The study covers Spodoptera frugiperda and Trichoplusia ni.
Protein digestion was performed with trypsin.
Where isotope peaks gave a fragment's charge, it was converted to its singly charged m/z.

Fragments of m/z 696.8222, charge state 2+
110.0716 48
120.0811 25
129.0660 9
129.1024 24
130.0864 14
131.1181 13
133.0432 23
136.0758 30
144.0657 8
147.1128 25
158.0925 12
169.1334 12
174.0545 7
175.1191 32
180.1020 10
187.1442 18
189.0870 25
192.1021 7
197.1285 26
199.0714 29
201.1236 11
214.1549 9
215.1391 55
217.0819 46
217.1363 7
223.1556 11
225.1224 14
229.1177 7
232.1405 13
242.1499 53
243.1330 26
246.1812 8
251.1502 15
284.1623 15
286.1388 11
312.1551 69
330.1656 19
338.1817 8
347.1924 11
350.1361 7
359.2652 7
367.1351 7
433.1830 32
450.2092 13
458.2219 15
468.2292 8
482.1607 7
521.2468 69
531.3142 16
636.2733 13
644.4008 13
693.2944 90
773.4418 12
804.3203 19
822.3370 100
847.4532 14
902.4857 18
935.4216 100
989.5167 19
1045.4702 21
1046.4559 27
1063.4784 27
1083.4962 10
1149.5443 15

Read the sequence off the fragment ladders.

Precursor record: m/z 696.8222 | charge 2+ | neutral mass 1391.630 Da.

Here is the y series, read from the C-terminus and starting from water plus a proton (19.018):
y1 175.1191: +156.1013 = R
y2 232.1405: +57.0214 = G
y ion 450.2092: +218.0687 = perhaps A + M(+15.99), or M + S (order unknown)
y ion 521.2468: +71.0376 = A
y ion 636.2733: +115.0265 = D
y ion 693.2944: +57.0211 = G
y ion 822.3370: +129.0426 = E
y ion 935.4216: +113.0846 = L/I
y ion 1063.4784: +128.0568 = Q
What is left from the last y ion to MH+: 329.16 = unidentified residues

b ladder from the N-terminus, baseline proton = 1.007:
b2 217.0819: +216.0746 = perhaps D + T, or E + S (order unknown)
b3 330.1656: +113.0837 = L/I
b4 458.2219: +128.0563 = Q

Reading, N- to C-terminus: [216.0746]LQLEGDA[218.0687]GR (unresolved stretches are given as masses). Each L may be isoleucine.

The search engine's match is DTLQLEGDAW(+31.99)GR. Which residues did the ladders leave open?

216.0746 = DT (calculated 216.075)
218.0687 = W(+31.99) (calculated 218.069)
Whole peptide: calculated 1391.632 Da, measured 1391.630.

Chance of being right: 90%
Annotation:
  175.1191 y1 +R
  232.1405 y2 +G
  450.2092 y3 +W(+31.99)
  521.2468 y4 +A
  636.2733 y5 +D
  693.2944 y6 +G
  822.3370 y7 +E
  935.4216 y8 +L
  1063.4784 y9 +Q
  217.0819 b2 +DT
  330.1656 b3 +L
  458.2219 b4 +Q
  158.0925 y1-NH3
  433.1830 y3-NH3
  804.3203 y7-H2O
  1045.4702 y9-H2O
  1046.4559 y9-NH3
  199.0714 b2-H2O
  312.1551 b3-H2O
  189.0870 a2
  187.1442 internal TL-CO
  197.1285 internal TL-H2O
  214.1549 internal LQ-CO
  215.1391 internal TL
  225.1224 internal LE-H2O
  242.1499 internal LQ
  243.1330 internal LE